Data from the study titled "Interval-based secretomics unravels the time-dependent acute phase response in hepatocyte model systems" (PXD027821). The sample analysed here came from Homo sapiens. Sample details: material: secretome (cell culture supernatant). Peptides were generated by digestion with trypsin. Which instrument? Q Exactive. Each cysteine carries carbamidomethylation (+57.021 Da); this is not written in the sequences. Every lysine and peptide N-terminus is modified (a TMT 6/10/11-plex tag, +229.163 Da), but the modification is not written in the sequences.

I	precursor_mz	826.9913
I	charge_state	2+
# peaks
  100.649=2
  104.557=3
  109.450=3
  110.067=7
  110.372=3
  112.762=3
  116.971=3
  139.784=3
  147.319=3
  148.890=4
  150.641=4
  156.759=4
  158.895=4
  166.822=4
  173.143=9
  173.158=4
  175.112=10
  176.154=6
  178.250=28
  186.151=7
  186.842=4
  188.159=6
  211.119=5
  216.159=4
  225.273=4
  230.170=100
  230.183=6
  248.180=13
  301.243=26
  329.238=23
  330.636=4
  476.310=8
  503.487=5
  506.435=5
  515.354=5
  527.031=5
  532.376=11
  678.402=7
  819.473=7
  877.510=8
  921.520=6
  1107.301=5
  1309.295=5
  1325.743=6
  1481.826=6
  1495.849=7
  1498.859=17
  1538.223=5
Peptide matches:
1) VFTTVGSAEKR | firm
Modified residues: only the fixed ones
Formula: C68[13C]8H127N17[15N]2O21
Calculated mass: 1651.9663 Da
Mass error: +1.1 ppm
Bonds covered: 5 of 10
Measured neutral mass: 1651.968 Da
Identified fragments: 230.170 -> intact tag, 301.243 -> a1, 329.238 -> b1, 476.310 -> b2, 515.354 -> y2-NH3, 532.376 -> y2, 678.402 -> b4, 921.520 -> b7